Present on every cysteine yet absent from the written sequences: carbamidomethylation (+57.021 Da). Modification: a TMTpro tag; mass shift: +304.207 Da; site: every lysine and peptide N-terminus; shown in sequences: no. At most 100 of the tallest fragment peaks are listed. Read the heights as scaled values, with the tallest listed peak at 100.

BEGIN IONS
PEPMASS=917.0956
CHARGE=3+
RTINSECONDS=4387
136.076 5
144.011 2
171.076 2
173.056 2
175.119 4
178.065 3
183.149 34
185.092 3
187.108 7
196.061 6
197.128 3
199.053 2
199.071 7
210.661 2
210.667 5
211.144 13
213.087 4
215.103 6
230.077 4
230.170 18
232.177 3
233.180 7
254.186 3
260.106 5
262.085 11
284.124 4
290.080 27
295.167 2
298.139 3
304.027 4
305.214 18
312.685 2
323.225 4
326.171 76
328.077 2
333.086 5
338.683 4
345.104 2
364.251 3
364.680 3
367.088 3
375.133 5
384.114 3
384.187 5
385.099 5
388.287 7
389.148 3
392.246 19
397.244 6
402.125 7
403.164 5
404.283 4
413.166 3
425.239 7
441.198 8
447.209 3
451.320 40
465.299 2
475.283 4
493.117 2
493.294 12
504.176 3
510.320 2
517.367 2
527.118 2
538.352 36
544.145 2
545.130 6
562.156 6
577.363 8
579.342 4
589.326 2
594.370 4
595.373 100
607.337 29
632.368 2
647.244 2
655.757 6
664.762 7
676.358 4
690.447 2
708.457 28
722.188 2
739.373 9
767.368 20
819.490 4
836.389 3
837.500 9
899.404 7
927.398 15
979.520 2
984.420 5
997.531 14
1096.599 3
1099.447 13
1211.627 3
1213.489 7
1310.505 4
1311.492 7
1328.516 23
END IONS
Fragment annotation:
  173.056 int. GD
  183.149 int. PI-CO
  185.092 int. DP-CO
  187.108 int. DV-CO
  211.144 int. PI
  213.087 int. DP
  215.103 int. DV
  230.077 int. DN
  260.106 int. VC
  262.085 int. CE-CO
  290.080 int. CE
  305.214 tag ion
  326.171 int. DPI
  333.086 int. CGD
  345.104 int. DND
  364.251 a1
  375.133 int. DVC
  389.148 int. VCE
  392.246 b1
  402.125 int. GDND
  403.164 int. CEI
  425.239 int. PIDV
  441.198 int. DPID
  451.320 y1
  465.299 a2
  475.283 b2-H2O
  493.117 int. CCGD
  493.294 b2
  504.176 int. DVCE
  538.352 y2
  577.363 y3-H2O
  579.342 a3
  589.326 b3-H2O
  595.373 y3
  607.337 b3
  690.447 y4-H2O
  708.457 y4
  739.373 a4
  767.368 b4
  819.490 y5-H2O
  837.500 y5
  899.404 a5
  927.398 b5
  979.520 y6-H2O
  984.420 b6
  997.531 y6
  1096.599 y7
  1099.447 b7
  1211.627 y8
  1213.489 b8
  1310.505 b9-H2O
  1311.492 b9-NH3
  1328.516 b9
Matches: {"STNCCGDNDPIDVCEIGSK": "99%"}
Modified residues: only the fixed ones
Formula: C98[13C]14H183N27[15N]4O42S3
Explained intensity: 78%
Cleavages seen: 17 of 18
Neutral mass: 2748.265 Da

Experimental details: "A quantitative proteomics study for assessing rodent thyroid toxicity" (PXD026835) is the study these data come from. Organism: Rattus norvegicus. The sample: strain: Wistar (RjHan:WI), male; material: liver; fraction: 2. Protease for the digest: trypsin. Tandem mass spectra were obtained on Q Exactive HF by means of HCD fragmentation.